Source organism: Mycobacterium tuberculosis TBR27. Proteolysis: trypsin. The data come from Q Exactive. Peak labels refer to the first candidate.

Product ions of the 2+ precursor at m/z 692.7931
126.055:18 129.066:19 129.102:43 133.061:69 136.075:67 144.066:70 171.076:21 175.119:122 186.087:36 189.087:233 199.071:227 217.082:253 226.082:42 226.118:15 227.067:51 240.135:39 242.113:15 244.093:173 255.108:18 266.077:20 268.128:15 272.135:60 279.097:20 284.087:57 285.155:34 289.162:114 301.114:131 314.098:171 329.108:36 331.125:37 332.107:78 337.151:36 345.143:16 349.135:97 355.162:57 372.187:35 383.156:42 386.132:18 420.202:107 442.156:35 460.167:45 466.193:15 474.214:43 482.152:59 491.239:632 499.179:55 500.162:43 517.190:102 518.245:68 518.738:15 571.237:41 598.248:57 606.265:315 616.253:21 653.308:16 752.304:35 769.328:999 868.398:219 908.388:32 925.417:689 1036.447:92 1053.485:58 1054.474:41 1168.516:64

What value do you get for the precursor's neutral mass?
That works out to 1383.572 Da: (m/z − 1.00728) × 2.

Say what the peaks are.
imm(Y) 136.075, y(1) 175.119, int. QG 186.087, a(2) 189.087, b(2)-H2O 199.071, b(2) 217.082, int. DQ 244.093, y(2)-NH3 272.135, int. YD 279.097, int. QGV 285.155, y(2) 289.162, int. DQG 301.114, b(3)-H2O 314.098, b(3) 332.107, int. TDQ 345.143, y(3) 420.202, b(4)-H2O 442.156, b(4) 460.167, y(4)-NH3 474.214, y(4) 491.239, b(5)-H2O 499.179, b(5)-NH3 500.162, b(5) 517.190, b(6)-H2O 598.248, y(5) 606.265, b(6) 616.253, y(6)-NH3 752.304, y(6) 769.328, y(7) 868.398, y(8)-NH3 908.388, y(8) 925.417, y(9)-NH3 1036.447, y(9) 1053.485, y(9)+i 1054.474, y(10) 1168.516

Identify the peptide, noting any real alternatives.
{"DTDQGVYDAMNR": "near certain"}

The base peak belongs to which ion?
The ion at m/z 769.328 is y(6), corresponding to the last 6 residues (YDAMNR), charge 1+.

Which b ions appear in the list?
b2, b3, b4, b5 and b6.

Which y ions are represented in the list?
y1, y2, y3, y4, y5, y6, y7, y8, y9 and y10.